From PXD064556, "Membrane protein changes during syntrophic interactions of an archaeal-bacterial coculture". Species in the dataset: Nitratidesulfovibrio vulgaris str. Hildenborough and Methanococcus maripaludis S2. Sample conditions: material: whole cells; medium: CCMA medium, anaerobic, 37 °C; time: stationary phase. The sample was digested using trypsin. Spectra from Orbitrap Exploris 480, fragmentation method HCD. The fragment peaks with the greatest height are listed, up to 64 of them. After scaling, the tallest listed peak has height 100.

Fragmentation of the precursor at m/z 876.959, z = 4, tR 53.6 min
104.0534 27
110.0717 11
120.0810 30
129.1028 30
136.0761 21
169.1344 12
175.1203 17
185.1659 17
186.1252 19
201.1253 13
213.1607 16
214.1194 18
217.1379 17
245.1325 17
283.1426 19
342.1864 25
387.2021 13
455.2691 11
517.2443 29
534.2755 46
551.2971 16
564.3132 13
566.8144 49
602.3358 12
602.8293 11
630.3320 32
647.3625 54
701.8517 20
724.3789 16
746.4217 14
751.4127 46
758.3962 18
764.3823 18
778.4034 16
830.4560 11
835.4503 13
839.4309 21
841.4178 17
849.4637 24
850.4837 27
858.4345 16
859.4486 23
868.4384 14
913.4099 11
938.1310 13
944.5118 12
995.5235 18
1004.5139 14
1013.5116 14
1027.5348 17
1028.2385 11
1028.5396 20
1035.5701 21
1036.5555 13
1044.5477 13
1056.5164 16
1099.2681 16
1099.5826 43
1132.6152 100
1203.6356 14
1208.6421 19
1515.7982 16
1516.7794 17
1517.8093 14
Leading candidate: LMEAGPNKVSPFMIPMLISNMAPGQVSIFTGAR, probability 90%
Molecular formula: C156H254N40O43S4 | Monoisotopic mass: 3503.7801 Da | Explained intensity: 53% | Cleavages seen: 13 of 32 | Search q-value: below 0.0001 | Source protein: 3-oxoacyl-[acyl-carrier-protein] synthase 2 (fabF, Q72CS9) | Position in protein: 122-154 | Measured neutral mass: 3503.807 Da
Assignments:
104.0534 27 M immonium
110.0717 11 n/a
120.0810 30 F immonium
129.1028 30 n/a
136.0761 21 n/a
169.1344 12 n/a
175.1203 17 y1
185.1659 17 n/a
186.1252 19 n/a
201.1253 13 int IS
213.1607 16 n/a
214.1194 18 n/a
217.1379 17 a2
245.1325 17 b2
283.1426 19 int PGQ
342.1864 25 int MIP
387.2021 13 y4-17
455.2691 11 int IPML
517.2443 29 n/a
534.2755 46 y5-17
551.2971 16 y5
564.3132 13 n/a
566.8144 49 y11^2
602.3358 12 y12^2
602.8293 11 n/a
630.3320 32 n/a
647.3625 54 y6-17
701.8517 20 b13^2
724.3789 16 n/a
746.4217 14 n/a
751.4127 46 y7
758.3962 18 b14^2
764.3823 18 n/a
778.4034 16 n/a
830.4560 11 n/a
835.4503 13 n/a
839.4309 21 n/a
841.4178 17 b8
849.4637 24 n/a
850.4837 27 y8
858.4345 16 n/a
859.4486 23 n/a
868.4384 14 n/a
913.4099 11 n/a
938.1310 13 n/a
944.5118 12 n/a
995.5235 18 y19^2
1004.5139 14 n/a
1013.5116 14 n/a
1027.5348 17 b10
1028.2385 11 n/a
1028.5396 20 b10+i
1035.5701 21 y10
1036.5555 13 n/a
1044.5477 13 y30^3
1056.5164 16 n/a
1099.2681 16 n/a
1099.5826 43 n/a
1132.6152 100 y11
1203.6356 14 y12
1208.6421 19 n/a
1515.7982 16 b14
1516.7794 17 n/a
1517.8093 14 n/a